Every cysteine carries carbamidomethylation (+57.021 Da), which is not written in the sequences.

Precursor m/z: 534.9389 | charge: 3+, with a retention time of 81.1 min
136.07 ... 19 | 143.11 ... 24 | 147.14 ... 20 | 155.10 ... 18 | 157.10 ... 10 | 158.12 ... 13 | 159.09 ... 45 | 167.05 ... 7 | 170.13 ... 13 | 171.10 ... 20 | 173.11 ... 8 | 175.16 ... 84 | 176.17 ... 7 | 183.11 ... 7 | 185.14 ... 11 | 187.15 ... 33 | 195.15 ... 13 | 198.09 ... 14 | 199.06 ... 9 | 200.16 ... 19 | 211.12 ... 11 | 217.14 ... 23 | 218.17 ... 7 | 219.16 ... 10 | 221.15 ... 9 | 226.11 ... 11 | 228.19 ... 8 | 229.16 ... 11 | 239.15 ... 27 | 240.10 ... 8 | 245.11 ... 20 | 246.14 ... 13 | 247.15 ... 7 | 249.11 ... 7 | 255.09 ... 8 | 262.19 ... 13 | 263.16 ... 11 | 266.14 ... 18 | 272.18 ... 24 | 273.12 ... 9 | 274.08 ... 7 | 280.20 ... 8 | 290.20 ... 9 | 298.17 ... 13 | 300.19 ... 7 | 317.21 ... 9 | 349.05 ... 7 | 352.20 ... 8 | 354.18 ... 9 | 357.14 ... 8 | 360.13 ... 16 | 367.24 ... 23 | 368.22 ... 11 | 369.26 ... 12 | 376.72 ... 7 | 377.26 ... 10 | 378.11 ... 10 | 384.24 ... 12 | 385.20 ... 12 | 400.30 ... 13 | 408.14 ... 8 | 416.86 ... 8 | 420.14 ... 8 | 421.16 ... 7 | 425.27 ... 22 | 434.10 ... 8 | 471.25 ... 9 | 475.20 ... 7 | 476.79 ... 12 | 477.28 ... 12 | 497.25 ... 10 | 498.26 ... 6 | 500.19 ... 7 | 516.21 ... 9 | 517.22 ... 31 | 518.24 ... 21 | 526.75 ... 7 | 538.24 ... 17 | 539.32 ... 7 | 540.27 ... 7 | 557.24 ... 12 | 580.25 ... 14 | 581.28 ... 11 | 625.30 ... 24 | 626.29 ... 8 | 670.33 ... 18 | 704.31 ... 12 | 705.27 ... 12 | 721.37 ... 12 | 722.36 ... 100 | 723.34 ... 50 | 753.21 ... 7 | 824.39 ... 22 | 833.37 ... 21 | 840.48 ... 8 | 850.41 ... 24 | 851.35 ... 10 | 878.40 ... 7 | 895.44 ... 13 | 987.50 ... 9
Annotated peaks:
136.07,Imm-Y
157.10,y1-H2O
158.12,y1-NH3
159.09,Imm-W
175.16,y1
198.09,b2-H2O
245.11,y2-NH3
262.19,y2
377.26,b6²⁺
408.14,y3-NH3
425.27,y3
497.25,b4-H2O
538.24,y4
539.32,y4 iso1
625.30,y5
626.29,y5 iso1
722.36,y6
723.34,y6 iso1
753.21,b6
850.41,y7
851.35,y7 iso1
987.50,y8
Top hit: QSWLTHQPSLYSR, 99%
PTMs: none | Formula: C72H107N21O21 | Calculated mass: 1601.7950 Da | Matched intensity: 35% | Backbone bonds with an ion: 8 of 12 | Species: Escherichia coli | Measured neutral mass: 1601.795 Da | Order not shown by the fragments: Q1-T5

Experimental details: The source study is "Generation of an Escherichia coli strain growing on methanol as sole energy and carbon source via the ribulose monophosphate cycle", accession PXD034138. Organism(s): Escherichia coli. The study compares the proteome of an ancestral methanol-dependent Escherichia coli strain (BW25113 ΔfrmA ΔtpiA expressing mdh, hps and phi) grown on methanol plus pyruvate with that of an evolved synthetic methylotroph grown on methanol alone. Five biological replicate cultures per strain were harvested at mid-exponential phase and analysed by label-free proteomics. Peptides were produced with trypsin as the protease. The spectra were recorded on Orbitrap Fusion Lumos. Expect fragment mass errors of up to 0.5 m/z.